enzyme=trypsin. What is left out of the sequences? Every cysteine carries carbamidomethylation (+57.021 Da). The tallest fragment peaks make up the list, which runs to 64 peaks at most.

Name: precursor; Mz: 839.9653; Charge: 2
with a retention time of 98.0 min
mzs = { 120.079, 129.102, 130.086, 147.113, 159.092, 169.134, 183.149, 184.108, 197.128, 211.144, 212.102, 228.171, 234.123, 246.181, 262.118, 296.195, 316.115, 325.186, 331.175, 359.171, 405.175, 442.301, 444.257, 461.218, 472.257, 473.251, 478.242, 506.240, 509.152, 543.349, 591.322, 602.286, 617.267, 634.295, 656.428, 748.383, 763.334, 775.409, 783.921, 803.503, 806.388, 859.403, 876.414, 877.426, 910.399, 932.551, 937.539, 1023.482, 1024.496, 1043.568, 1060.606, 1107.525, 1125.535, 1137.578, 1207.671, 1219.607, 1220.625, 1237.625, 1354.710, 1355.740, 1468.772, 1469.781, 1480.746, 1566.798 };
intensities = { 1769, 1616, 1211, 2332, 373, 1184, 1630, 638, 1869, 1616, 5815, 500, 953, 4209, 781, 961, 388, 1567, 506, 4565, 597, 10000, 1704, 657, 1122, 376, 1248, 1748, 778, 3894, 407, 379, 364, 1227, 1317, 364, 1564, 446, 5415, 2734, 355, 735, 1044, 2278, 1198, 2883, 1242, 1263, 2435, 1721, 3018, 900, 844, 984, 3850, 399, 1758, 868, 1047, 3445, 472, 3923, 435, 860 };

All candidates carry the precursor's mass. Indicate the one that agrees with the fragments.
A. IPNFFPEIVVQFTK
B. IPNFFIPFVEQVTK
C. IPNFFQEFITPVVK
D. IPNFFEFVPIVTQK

C

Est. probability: 99%
Peak labels: 147.113: y1 | 246.181: y2 | 442.301: y4 | 543.349: y5 | 656.428: y6 | 803.503: y7 | 932.551: y8 | 1060.606: y9 | 1207.671: y10 | 1468.772: y12 | 211.144: b2 | 325.186: b3 | 472.257: b4 | 876.414: b7 | 1023.482: b8 | 1237.625: b10 | 129.102: y1-18 | 130.086: y1-17 | 228.171: y2-18 | 1043.568: y9-17 | 859.403: b7-17 | 1219.607: b10-18 | 183.149: a2 | 444.257: a4 | 169.134: int PV-28 | 184.108: int PN-28 | 197.128: int PV | 212.102: int PN | 234.123: int NF-28 | 262.118: int NF | 296.195: int PVV | 359.171: int PNF | 405.175: int FQE | 506.240: int PNFF | 634.295: int PNFFQ | 120.079: imm(F)